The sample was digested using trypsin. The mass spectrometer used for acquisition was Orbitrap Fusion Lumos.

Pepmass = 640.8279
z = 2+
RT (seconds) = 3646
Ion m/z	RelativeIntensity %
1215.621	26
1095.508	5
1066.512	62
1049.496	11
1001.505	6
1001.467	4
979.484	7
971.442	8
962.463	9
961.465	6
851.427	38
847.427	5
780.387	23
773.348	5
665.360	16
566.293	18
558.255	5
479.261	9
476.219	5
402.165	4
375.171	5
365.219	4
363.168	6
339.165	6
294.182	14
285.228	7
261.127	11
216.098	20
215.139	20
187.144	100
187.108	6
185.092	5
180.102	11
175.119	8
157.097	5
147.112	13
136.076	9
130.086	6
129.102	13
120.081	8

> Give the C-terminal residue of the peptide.
Lysine (K)

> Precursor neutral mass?
It comes to 1279.641 Da, via (m/z − 1.00728) × 2.

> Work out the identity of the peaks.
Imm-F (120.081), y1-H2O (129.102), y1-NH3 (130.086), y1 (147.112), internal VS (187.108), a2 (187.144), b2 (215.139), internal SQ (216.098), y2 (294.182), y3 (365.219), internal SQAD (402.165), y4 (479.261), y5 (566.293), y6 (665.360), y7 (780.387), y8 (851.427), y9-H2O (961.465), y9-NH3 (962.463), y9 (979.484), y10-NH3 (1049.496), y10 (1066.512)

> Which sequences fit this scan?
TISQADVSNAFK (99%)

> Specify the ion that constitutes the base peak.
At m/z 187.144: a2, corresponding to the first 2 residues (TI), charge 1+, minus CO.